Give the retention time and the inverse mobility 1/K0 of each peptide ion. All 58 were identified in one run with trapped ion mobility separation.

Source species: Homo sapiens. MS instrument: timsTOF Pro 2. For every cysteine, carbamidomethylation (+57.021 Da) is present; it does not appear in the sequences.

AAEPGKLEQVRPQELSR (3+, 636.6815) RT 42.9 min; 1/K0 = 0.970
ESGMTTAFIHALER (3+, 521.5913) RT 71.4 min; 1/K0 = 0.842
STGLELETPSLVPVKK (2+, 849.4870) RT 68.0 min; 1/K0 = 1.159
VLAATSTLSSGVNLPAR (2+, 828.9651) RT 65.9 min; 1/K0 = 1.099
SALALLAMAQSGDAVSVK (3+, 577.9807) RT 85.1 min; 1/K0 = 0.889
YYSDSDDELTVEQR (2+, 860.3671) RT 50.4 min; 1/K0 = 1.085
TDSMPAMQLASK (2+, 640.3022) RT 55.0 min; 1/K0 = 0.953
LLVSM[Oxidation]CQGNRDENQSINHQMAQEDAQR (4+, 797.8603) RT 44.0 min; 1/K0 = 0.989
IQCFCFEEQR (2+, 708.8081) RT 56.4 min; 1/K0 = 1.002
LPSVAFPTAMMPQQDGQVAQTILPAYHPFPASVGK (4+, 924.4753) RT 97.3 min; 1/K0 = 1.112
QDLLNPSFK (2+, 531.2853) RT 58.9 min; 1/K0 = 0.914
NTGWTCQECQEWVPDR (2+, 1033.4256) RT 61.7 min; 1/K0 = 1.159
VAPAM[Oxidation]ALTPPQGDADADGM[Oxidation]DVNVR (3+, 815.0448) RT 66.0 min; 1/K0 = 1.064
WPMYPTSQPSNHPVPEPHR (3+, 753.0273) RT 53.4 min; 1/K0 = 0.977
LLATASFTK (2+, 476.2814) RT 51.3 min; 1/K0 = 0.851
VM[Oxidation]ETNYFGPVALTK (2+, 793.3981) RT 68.4 min; 1/K0 = 1.065
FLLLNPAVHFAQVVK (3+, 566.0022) RT 85.2 min; 1/K0 = 0.914
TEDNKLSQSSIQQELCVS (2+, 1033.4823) RT 63.2 min; 1/K0 = 1.180
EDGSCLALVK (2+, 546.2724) RT 51.0 min; 1/K0 = 0.899
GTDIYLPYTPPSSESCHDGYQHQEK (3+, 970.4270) RT 57.4 min; 1/K0 = 1.036
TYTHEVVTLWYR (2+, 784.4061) RT 63.8 min; 1/K0 = 1.084
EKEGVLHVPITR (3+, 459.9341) RT 43.5 min; 1/K0 = 0.808
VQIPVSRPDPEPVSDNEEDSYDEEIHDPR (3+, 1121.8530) RT 61.0 min; 1/K0 = 1.077
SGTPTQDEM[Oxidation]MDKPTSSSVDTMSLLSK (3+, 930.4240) RT 62.0 min; 1/K0 = 1.035
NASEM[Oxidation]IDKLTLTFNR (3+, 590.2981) RT 65.8 min; 1/K0 = 0.884
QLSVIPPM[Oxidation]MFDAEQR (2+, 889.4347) RT 79.6 min; 1/K0 = 1.112
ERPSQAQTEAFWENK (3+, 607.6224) RT 47.6 min; 1/K0 = 0.835
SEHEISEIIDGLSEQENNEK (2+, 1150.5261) RT 71.8 min; 1/K0 = 1.239
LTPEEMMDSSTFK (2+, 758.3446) RT 69.4 min; 1/K0 = 1.032
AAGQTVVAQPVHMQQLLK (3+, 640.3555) RT 61.5 min; 1/K0 = 0.952
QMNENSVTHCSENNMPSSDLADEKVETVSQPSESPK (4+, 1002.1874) RT 55.5 min; 1/K0 = 1.074
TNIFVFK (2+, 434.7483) RT 64.9 min; 1/K0 = 0.794
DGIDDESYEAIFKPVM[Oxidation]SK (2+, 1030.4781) RT 75.0 min; 1/K0 = 1.206
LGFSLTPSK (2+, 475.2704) RT 59.8 min; 1/K0 = 0.824
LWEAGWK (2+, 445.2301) RT 56.6 min; 1/K0 = 0.786
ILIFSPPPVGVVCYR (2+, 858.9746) RT 90.4 min; 1/K0 = 1.113
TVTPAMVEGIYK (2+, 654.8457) RT 64.4 min; 1/K0 = 0.982
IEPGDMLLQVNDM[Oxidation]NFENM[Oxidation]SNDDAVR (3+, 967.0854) RT 82.6 min; 1/K0 = 1.012
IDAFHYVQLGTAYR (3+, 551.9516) RT 71.1 min; 1/K0 = 0.863
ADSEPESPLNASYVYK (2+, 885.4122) RT 61.4 min; 1/K0 = 1.119
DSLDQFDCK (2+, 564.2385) RT 46.8 min; 1/K0 = 0.897
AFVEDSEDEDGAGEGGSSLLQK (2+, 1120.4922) RT 60.2 min; 1/K0 = 1.225
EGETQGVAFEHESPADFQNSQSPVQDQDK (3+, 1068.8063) RT 59.1 min; 1/K0 = 1.056
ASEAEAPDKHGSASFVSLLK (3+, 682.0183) RT 57.2 min; 1/K0 = 0.934
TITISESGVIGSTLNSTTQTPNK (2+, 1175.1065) RT 72.6 min; 1/K0 = 1.260
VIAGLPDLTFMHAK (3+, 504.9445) RT 79.6 min; 1/K0 = 0.813
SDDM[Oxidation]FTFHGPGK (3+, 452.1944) RT 45.0 min; 1/K0 = 0.762
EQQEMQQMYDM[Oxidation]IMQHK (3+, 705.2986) RT 70.0 min; 1/K0 = 0.958
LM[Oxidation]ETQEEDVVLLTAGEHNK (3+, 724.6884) RT 61.4 min; 1/K0 = 1.018
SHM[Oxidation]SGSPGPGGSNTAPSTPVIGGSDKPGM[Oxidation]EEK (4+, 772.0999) RT 38.6 min; 1/K0 = 1.017
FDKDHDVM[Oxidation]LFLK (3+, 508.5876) RT 57.2 min; 1/K0 = 0.818
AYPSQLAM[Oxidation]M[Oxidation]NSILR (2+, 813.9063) RT 61.2 min; 1/K0 = 1.082
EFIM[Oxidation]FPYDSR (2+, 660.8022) RT 72.7 min; 1/K0 = 0.972
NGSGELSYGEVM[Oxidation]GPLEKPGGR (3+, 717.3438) RT 55.7 min; 1/K0 = 0.952
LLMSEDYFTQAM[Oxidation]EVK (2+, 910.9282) RT 75.1 min; 1/K0 = 1.139
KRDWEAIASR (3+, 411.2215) RT 31.7 min; 1/K0 = 0.800
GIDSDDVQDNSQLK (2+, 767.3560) RT 42.1 min; 1/K0 = 1.031
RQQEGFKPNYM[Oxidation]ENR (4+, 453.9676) RT 26.3 min; 1/K0 = 0.805